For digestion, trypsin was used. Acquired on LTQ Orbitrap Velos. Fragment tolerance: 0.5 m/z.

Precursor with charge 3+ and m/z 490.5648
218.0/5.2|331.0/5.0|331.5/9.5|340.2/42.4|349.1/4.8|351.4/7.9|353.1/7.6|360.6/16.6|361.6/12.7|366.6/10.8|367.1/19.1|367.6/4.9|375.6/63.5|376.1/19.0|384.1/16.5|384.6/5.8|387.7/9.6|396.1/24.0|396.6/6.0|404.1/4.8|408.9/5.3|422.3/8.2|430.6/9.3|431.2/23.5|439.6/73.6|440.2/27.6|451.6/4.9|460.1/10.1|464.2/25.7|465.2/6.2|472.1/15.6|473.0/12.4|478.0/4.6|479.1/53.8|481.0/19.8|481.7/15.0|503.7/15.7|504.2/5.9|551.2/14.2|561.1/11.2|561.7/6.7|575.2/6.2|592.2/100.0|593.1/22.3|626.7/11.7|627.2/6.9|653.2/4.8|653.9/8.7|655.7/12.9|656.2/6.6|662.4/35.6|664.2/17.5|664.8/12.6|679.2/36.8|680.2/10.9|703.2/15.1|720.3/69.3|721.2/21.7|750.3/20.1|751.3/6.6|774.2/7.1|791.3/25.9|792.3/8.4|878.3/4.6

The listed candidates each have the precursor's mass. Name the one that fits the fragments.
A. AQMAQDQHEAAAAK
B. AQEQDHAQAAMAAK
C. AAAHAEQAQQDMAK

C, i.e. AAAHAEQAQQDMAK.

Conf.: 0.99
Peaks accounted for: 218.0 y2 | 349.1 y3 | 464.2 y4 | 592.2 y5 | 720.3 y6 | 360.6 y6^2 | 791.3 y7 | 396.1 y7^2 | 460.1 y8^2 | 664.2 y12^2 | 551.2 b6 | 679.2 b7 | 340.2 b7^2 | 750.3 b8 | 375.6 b8^2 | 878.3 b9 | 439.6 b9^2 | 503.7 b10^2 | 561.1 b11^2 | 626.7 b12^2 | 662.4 b13^2 | 575.2 y5-NH3 | 703.2 y6-NH3 | 774.2 y7-NH3 | 404.1 b5-H2O | 366.6 b8-H2O^2 | 430.6 b9-H2O^2 | 653.2 b13-H2O^2 | 465.2 y4 iso1 | 593.1 y5 iso1 | 680.2 b7 iso1 | 721.2 y6 iso1 | 751.3 b8 iso1 | 792.3 y7 iso1